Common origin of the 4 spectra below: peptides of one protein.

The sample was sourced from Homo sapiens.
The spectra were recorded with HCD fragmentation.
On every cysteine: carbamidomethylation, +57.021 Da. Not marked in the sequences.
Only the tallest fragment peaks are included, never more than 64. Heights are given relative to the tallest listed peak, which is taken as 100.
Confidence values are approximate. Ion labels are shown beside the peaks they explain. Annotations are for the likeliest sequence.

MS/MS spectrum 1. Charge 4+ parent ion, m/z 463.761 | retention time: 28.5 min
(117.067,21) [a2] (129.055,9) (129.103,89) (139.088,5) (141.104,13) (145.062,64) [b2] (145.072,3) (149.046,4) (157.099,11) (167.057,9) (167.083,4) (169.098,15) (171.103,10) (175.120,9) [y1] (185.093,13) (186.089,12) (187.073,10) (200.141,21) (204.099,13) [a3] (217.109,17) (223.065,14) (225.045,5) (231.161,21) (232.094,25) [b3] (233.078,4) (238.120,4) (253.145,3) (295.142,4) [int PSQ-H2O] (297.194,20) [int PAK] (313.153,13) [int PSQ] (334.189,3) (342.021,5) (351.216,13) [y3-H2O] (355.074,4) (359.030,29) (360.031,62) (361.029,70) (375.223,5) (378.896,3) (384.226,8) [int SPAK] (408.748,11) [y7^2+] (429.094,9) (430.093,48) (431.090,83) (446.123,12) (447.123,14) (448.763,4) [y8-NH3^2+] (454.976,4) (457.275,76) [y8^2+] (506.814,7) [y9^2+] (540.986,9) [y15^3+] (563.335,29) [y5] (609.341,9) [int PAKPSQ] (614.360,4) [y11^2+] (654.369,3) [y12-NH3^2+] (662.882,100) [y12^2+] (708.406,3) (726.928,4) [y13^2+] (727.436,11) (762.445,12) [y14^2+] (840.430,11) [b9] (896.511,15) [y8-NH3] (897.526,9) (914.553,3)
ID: SGSPAKPSQVPPRPPPPR
Match confidence: 99%

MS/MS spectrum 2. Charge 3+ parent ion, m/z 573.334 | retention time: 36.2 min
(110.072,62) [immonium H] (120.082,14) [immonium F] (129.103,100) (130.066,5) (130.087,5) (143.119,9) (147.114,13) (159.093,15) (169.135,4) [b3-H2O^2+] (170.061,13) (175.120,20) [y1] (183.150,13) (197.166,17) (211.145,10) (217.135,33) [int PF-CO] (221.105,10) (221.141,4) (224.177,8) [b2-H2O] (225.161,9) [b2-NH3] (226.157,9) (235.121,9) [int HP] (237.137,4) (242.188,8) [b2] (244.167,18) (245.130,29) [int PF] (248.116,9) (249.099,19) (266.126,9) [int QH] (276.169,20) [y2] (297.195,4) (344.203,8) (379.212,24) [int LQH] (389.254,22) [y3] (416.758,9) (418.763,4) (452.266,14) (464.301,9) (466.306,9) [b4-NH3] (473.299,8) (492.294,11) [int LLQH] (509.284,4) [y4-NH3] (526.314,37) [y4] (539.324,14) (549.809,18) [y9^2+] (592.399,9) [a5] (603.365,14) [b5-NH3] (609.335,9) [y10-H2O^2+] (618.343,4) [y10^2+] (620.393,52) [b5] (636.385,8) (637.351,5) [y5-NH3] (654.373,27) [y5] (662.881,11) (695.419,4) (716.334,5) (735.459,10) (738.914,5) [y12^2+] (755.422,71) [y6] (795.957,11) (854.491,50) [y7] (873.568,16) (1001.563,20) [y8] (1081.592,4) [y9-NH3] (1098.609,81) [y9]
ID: KLLQHPFVTQHLTR
Match confidence: 99%

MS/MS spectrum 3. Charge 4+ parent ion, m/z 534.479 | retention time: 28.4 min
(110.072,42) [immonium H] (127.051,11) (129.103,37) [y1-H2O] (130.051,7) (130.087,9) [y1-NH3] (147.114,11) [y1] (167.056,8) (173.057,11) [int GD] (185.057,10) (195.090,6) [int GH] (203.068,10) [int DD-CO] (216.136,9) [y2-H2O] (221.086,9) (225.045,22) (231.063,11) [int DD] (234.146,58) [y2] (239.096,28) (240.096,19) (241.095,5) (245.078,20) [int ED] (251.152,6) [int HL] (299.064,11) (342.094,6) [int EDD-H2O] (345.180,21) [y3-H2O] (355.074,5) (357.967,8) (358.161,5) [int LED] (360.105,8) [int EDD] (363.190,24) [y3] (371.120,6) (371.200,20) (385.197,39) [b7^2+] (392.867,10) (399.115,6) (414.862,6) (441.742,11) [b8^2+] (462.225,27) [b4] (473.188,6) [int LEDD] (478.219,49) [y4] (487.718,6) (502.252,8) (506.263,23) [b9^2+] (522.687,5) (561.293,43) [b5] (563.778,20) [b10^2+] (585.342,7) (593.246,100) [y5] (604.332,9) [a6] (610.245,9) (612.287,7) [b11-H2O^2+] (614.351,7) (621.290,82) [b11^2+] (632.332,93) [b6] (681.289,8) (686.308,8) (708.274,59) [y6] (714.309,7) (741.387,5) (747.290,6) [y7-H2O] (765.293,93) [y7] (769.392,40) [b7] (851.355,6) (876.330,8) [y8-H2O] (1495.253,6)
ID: (-17.03)-QRGHVAHLEDDEGDDDESK
Match confidence: 99%

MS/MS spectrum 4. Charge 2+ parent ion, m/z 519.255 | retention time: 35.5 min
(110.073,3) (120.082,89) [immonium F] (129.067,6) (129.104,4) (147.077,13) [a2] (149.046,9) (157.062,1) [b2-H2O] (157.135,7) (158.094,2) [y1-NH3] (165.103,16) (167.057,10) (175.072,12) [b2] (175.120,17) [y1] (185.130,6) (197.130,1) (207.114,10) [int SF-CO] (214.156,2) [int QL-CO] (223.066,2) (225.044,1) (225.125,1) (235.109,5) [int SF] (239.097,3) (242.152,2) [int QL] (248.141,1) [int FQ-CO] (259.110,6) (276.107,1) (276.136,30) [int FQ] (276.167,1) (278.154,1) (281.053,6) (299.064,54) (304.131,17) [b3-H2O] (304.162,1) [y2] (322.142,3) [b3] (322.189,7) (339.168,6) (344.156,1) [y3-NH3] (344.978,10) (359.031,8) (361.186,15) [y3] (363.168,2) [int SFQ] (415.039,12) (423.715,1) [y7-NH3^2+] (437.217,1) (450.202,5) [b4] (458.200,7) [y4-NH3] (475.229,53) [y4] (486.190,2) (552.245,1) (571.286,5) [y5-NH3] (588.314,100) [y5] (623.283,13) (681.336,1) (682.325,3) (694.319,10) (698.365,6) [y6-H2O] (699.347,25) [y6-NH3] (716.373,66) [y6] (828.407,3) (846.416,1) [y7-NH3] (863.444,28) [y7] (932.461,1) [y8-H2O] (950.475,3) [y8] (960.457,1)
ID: SSFQLNGER
Match confidence: 99%

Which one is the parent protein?
Mitogen-activated protein kinase kinase kinase kinase 3 (MAP4K3, Q8IVH8).

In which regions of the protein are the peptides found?
KLLQHPFVTQHLTR (266-279), QRGHVAHLEDDEGDDDESK (405-423), SGSPAKPSQVPPRPPPPR (465-482), SSFQLNGER (496-504).

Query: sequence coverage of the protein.
The peptides include 60 of the 894 residues of the protein (7%).